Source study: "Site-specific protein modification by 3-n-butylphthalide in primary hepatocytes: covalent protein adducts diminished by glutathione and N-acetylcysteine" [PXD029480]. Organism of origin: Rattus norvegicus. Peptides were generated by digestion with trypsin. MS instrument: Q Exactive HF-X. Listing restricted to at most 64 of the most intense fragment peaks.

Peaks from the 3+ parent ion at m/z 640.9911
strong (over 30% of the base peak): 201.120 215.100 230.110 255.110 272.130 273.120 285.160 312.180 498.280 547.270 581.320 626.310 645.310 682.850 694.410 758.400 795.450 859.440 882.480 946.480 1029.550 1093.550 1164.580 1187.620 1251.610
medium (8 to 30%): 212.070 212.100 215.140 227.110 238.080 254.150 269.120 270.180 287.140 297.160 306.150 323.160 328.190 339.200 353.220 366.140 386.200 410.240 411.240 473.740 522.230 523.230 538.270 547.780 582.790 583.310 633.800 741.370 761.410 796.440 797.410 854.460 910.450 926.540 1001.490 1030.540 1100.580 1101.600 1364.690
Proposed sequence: GNTQGVISAFSTIM(+15.99)SVHR
Conf.: high
Other possibilities: none close
Mods: oxidation on M14
Elemental formula: C81H133N25O27S
Mass error: -0.5 ppm
Cleavages seen: 12 of 17
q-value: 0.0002
Observed mass: 1919.951 Da
Order not fixed by the main ion series: G1-T3, Q4-V6, H17-R18
Identified fragments: 946.480 = y8 | 645.310 = y5 | 882.480 = y8-64 | 1093.550 = y9 | 498.280 = y4 | 859.440 = y7 | 758.400 = y6 | 273.120 = b3 | 1251.610 = y11 | 255.110 = b3-18 | 1187.620 = y11-64 | 312.180 = y2 | 626.310 = y11(2+) | 547.270 = y9(2+) | 795.450 = y7-64 | 1164.580 = y10 | 1029.550 = y9-64 | 682.850 = y12(2+) | 411.240 = y3 | 473.740 = y8(2+) | 270.180 = int. GVI | 1100.580 = y10-64 | 741.370 = y6-17 | 215.140 = int. TI | 1364.690 = y12 | 582.790 = y10(2+) | 538.270 = y9-18(2+) | 323.160 = y5(2+) | 386.200 = int. TQGV